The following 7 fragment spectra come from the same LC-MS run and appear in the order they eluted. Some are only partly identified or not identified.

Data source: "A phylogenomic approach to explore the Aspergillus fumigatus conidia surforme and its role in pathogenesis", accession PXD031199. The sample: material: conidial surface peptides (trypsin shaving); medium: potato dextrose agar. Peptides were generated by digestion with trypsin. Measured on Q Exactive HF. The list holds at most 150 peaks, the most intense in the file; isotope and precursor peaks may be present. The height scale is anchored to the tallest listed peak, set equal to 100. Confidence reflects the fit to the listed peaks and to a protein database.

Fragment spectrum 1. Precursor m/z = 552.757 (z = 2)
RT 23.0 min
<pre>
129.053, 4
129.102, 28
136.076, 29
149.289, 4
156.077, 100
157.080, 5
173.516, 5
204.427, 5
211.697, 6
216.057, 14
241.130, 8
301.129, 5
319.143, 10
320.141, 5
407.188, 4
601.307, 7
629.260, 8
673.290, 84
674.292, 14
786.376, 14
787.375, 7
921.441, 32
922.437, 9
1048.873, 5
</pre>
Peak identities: 156.077 = y1 +H, 319.143 = y2 +Y, 673.290 = b6, 786.376 = b7 +L, 301.129 = y2-18, 241.130 = b2-17, 136.076 = immonium Y, 157.080 = y1 13C, 674.292 = b6 13C, 787.375 = b7 13C
ID: TREGNDLYH
Confidence: likely
Lower-ranked matches: none

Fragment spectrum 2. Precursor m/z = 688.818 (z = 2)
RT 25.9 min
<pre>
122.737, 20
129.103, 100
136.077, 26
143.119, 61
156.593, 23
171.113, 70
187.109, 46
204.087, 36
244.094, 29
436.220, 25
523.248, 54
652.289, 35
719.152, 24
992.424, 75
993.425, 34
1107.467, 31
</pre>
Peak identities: 436.220 = y4, 523.248 = y5 +S, 652.289 = y6 +E, 992.424 = y9 +PNE, 1107.467 = y10 +D, 171.113 = b2 +GL, 143.119 = a2, 244.094 = int. NE, 993.425 = y9 13C
ID: GLVDPNEESSSSR
Confidence: confident
Lower-ranked matches: none

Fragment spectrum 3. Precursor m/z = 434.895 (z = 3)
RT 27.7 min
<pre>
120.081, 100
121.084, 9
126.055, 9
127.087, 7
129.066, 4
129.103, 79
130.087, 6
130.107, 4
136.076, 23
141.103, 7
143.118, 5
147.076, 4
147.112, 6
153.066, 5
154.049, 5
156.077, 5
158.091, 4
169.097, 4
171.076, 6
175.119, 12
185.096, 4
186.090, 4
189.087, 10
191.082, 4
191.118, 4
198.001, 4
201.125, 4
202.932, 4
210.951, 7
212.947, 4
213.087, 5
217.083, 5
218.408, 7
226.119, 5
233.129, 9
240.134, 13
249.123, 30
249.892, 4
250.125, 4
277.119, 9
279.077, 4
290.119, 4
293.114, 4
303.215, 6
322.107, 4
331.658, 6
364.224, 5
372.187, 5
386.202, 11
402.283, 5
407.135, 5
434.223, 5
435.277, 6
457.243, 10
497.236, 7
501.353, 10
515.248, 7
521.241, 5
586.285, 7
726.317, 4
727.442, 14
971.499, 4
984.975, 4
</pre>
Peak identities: 175.119 = y1 +R, 303.215 = y2 +K, 402.283 = y3 +V, 501.353 = y4 +V, 727.442 = y6 +PE, 364.224 = y6^2, 971.499 = y8 +ED, 169.097 = b2 +AP, 158.091 = y1-17, 141.103 = a2, 136.076 = immonium Y
ID: APYEDPEVVKR
Confidence: probable
Lower-ranked matches: none

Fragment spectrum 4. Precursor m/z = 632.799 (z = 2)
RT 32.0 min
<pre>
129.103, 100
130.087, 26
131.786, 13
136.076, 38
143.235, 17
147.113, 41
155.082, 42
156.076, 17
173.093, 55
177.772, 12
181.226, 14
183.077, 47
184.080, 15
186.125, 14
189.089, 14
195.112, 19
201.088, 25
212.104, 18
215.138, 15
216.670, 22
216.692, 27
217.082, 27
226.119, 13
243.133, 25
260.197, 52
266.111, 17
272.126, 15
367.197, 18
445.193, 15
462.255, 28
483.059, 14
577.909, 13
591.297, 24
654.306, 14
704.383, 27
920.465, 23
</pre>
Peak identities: 147.113 = y1 +K, 260.197 = y2 +I, 462.255 = y4 +SD, 591.297 = y5 +E, 704.383 = y6 +L, 920.465 = y8 +SE, 201.088 = b2 +EA, 129.103 = y1-18, 130.087 = y1-17, 183.077 = b2-18, 173.093 = a2, 445.193 = int. LESD, 184.080 = b2-18 13C
ID: EAGSSELESDIK
Confidence: confident
Lower-ranked matches: none

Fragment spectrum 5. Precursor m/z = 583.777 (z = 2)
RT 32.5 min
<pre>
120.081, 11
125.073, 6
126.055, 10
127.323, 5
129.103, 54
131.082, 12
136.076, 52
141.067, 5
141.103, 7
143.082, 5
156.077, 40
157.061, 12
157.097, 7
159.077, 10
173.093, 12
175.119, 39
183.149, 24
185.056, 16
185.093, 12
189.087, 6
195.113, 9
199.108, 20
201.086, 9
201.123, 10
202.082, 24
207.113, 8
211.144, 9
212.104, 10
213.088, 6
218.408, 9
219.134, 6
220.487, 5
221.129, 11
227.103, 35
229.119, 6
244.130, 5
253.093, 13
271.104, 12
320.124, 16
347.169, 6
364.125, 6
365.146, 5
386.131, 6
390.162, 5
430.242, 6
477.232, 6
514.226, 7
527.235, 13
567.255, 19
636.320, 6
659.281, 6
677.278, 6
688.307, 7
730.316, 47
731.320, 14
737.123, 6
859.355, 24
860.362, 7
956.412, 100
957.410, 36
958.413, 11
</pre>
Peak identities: 175.119 = y1 +R, 347.169 = y3 +GD, 567.255 = y5 +GY, 730.316 = y6 +Y, 859.355 = y7 +E, 956.412 = y8 +P, 527.235 = y9^2 +P, 211.144 = b2 +IP, 183.149 = a2, 136.076 = immonium Y, 731.320 = y6 13C, 860.362 = y7 13C, 957.410 = y8 13C, 958.413 = y8 13C2
ID: IPPEYGYGDR
Confidence: confident
Lower-ranked matches: none

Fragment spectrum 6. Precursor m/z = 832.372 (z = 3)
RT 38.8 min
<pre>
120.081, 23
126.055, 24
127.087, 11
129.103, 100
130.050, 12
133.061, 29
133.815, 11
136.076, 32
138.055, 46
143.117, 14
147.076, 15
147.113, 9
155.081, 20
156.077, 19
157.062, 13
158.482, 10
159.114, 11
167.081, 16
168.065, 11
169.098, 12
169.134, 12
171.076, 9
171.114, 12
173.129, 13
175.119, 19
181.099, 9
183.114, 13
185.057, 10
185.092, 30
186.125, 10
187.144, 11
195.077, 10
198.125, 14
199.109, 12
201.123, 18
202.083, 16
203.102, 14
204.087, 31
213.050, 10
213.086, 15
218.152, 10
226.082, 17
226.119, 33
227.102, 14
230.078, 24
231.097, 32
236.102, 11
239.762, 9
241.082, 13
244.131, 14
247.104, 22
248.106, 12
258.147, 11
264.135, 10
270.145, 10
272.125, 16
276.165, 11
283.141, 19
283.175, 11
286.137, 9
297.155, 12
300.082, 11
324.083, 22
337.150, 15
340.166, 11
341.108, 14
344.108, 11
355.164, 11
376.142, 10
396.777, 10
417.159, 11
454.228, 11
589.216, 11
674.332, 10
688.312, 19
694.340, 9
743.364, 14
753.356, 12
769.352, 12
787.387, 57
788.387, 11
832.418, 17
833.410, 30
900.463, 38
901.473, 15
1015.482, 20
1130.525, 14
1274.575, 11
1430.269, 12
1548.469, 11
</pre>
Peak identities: 133.061 = y1 +N, 247.104 = y2 +N, 376.142 = y3 +E, 688.312 = b6, 787.387 = b7 +V, 900.463 = b8 +I, 1015.482 = b9 +D, 1130.525 = b10 +D, 230.078 = y2-17, 589.216 = y5-17, 788.387 = b7 13C, 901.473 = b8 13C
ID: KLEDSDVIDDSNSPSSTVTEENN
Confidence: probable
Lower-ranked matches: none

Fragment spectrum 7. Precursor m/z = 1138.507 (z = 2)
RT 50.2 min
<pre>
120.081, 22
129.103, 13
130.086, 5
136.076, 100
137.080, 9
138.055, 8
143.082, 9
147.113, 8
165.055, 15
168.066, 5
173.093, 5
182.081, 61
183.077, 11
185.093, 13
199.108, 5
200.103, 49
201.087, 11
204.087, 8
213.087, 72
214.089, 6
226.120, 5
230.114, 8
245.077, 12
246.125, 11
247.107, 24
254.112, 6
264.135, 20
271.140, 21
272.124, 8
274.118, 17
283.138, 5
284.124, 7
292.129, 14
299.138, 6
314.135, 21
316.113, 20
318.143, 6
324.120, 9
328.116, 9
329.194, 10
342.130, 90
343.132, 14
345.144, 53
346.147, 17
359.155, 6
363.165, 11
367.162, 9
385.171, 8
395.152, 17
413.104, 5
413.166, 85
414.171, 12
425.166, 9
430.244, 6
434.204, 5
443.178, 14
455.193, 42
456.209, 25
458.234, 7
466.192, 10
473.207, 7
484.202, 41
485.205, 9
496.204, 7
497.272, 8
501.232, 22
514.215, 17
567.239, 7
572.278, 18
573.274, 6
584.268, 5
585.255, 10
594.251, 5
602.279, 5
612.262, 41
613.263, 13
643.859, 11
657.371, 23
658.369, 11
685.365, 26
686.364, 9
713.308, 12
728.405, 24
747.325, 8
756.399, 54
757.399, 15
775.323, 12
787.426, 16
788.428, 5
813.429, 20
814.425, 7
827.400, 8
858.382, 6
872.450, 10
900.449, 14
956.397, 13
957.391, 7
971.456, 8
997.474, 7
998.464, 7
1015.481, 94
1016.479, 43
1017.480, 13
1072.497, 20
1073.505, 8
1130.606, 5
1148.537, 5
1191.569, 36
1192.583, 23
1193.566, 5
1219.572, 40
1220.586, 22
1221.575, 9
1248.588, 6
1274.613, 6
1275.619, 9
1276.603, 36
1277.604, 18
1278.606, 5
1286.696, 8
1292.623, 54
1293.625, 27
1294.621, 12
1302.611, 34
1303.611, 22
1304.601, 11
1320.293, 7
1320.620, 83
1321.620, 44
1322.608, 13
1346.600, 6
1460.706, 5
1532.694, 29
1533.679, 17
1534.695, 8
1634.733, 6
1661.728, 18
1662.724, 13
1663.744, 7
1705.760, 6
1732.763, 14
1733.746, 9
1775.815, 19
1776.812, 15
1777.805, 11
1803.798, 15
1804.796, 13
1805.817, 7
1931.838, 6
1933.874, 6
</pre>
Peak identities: 182.081 = y1 +Y, 345.144 = y2 +Y, 473.207 = y3 +Q, 956.397 = y8, 173.093 = b2 +TA, 329.194 = b3 +R, 458.234 = b4 +E, 572.278 = b5 +N, 685.365 = b6 +L, 756.399 = b7 +A, 813.429 = b8 +G, 900.449 = b9 +S, 1015.481 = b10 +D, 1072.497 = b11 +G, 1219.572 = b12 +F, 1320.620 = b13 +T, 1532.694 = b15 +PD, 1661.728 = b16 +E, 1732.763 = b17 +A, 1803.798 = b18 +A, 1931.838 = b19 +Q, 455.193 = y3-18, 997.474 = b10-18, 998.464 = b10-17, 1302.611 = b13-18, 858.382 = b17-17^2, 657.371 = a6, 728.405 = a7, 1191.569 = a12, 1292.623 = a13, 1775.815 = a18, 254.112 = int. EAA-18, 271.140 = int. AAQ, 272.124 = int. EAA, 314.135 = int. TPD, 316.113 = int. DEA, 324.120 = int. PDE-18, 342.130 = int. PDE, 363.165 = int. AQY, 413.166 = int. PDEA, 434.204 = int. AAQY, 443.178 = int. TPDE, 484.202 = int. PDEAA, 612.262 = int. PDEAAQ, 120.081 = immonium F, 136.076 = immonium Y, 137.080 = immonium Y 13C, 343.132 = int. PDE 13C, 346.147 = y2 13C, 414.171 = int. PDEA 13C, 485.205 = int. PDEAA 13C, 613.263 = int. PDEAAQ 13C, 658.369 = a6 13C, 686.364 = b6 13C, 757.399 = b7 13C, 957.391 = y8 13C, 1016.479 = b10 13C, 1017.480 = b10 13C2, 1073.505 = b11 13C, 1220.586 = b12 13C, 1293.625 = a13 13C, 1294.621 = a13 13C2, 1303.611 = b13-18 13C, 1321.620 = b13 13C, 1662.724 = b16 13C, 1776.812 = a18 13C, 1777.805 = a18 13C2, 1804.796 = b18 13C
ID: TARENLAGSDGFTPDEAAQYY
Confidence: confident
Lower-ranked matches: none